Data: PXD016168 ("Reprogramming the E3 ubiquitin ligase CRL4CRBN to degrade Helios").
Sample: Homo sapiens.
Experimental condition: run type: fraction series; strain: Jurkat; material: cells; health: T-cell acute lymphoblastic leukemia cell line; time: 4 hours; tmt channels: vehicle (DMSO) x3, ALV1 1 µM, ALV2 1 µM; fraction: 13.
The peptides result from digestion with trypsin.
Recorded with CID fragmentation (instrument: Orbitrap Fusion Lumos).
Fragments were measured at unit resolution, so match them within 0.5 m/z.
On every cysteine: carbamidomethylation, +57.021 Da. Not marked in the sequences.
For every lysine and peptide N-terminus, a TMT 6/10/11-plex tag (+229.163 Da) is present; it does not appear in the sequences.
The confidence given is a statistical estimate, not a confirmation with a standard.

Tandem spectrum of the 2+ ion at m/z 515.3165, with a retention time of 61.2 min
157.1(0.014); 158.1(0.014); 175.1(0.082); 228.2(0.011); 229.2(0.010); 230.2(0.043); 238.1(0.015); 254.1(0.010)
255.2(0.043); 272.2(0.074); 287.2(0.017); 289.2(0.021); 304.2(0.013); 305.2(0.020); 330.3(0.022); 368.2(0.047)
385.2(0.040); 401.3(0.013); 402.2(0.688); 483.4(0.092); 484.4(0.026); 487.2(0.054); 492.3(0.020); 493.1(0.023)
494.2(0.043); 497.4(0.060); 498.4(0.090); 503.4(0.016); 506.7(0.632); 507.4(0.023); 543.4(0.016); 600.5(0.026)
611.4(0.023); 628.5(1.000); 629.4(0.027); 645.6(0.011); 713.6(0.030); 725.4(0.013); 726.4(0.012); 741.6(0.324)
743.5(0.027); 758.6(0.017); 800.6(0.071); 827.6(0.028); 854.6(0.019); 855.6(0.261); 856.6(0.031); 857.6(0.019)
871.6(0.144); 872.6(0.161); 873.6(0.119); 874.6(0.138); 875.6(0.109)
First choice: GDLLLNR (0.95)
Modifications: only the fixed ones; Monoisotopic mass: 1028.6181 Da; Error: +0.3 ppm; Share of listed intensity explained: 68%; Cleavages seen: 4 of 6; Protein: 26S proteasome non-ATPase regulatory subunit 6 (PSMD6, Q15008); Measured neutral mass: 1028.618 Da; Order not shown by the fragments: none
Assignments:
157.1(0.014) (?); 158.1(0.014) (?); 175.1(0.082) (y1); 228.2(0.011) (?); 229.2(0.010) (?); 230.2(0.043) (?); 238.1(0.015) (?); 254.1(0.010) (?)
255.2(0.043) (?); 272.2(0.074) (y2-NH3); 287.2(0.017) (?); 289.2(0.021) (y2); 304.2(0.013) (?); 305.2(0.020) (?); 330.3(0.022) (?); 368.2(0.047) (?)
385.2(0.040) (?); 401.3(0.013) (?); 402.2(0.688) (y3 or b2); 483.4(0.092) (?); 484.4(0.026) (?); 487.2(0.054) (?); 492.3(0.020) (?); 493.1(0.023) (?)
494.2(0.043) (?); 497.4(0.060) (?); 498.4(0.090) (y4-NH3); 503.4(0.016) (?); 506.7(0.632) (precursor-H2O 2+); 507.4(0.023) (?); 543.4(0.016) (?); 600.5(0.026) (a4)
611.4(0.023) (?); 628.5(1.000) (y5); 629.4(0.027) (y5 13C); 645.6(0.011) (?); 713.6(0.030) (a5); 725.4(0.013) (?); 726.4(0.012) (?); 741.6(0.324) (b5)
743.5(0.027) (y6); 758.6(0.017) (?); 800.6(0.071) (?); 827.6(0.028) (a6); 854.6(0.019) (?); 855.6(0.261) (b6); 856.6(0.031) (b6 13C); 857.6(0.019) (?)
871.6(0.144) (?); 872.6(0.161) (?); 873.6(0.119) (?); 874.6(0.138) (?); 875.6(0.109) (?)